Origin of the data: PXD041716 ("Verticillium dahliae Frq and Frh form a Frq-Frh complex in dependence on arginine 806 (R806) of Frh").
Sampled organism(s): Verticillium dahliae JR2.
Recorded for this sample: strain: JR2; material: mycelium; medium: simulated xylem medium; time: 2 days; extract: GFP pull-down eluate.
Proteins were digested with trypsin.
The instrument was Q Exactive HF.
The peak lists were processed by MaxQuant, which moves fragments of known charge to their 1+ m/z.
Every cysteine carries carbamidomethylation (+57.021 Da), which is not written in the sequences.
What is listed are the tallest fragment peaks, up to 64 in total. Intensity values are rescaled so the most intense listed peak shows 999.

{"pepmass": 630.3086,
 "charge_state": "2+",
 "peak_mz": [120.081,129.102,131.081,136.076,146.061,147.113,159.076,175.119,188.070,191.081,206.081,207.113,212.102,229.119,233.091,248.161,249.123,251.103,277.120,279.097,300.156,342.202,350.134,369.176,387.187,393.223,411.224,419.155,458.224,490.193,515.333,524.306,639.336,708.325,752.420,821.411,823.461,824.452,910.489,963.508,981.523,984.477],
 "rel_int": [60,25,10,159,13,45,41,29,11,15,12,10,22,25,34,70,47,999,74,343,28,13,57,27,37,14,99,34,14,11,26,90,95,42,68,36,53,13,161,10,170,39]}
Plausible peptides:
* DYASAIDLYTK (0.99)
Modifications: none | Molecular formula: C57H86N12O20 | Share of listed intensity explained: 83% | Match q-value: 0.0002
Peak identities: y1-H2O at 129.102 | int AS-CO at 131.081 | Y immonium at 136.076 | y1 at 147.113 | int AS at 159.076 | int ID at 229.119 | y2 at 248.161 | a2 at 251.103 | b2 at 279.097 | int AID at 300.156 | int IDL at 342.202 | b3 at 350.134 | int SAID at 387.187 | y3 at 411.224 | b4-H2O at 419.155 | b5-H2O at 490.193 | y4 at 524.306 | y5 at 639.336 | y6 at 752.420 | y7 at 823.461 | y8 at 910.489 | y9-H2O at 963.508 | y9 at 981.523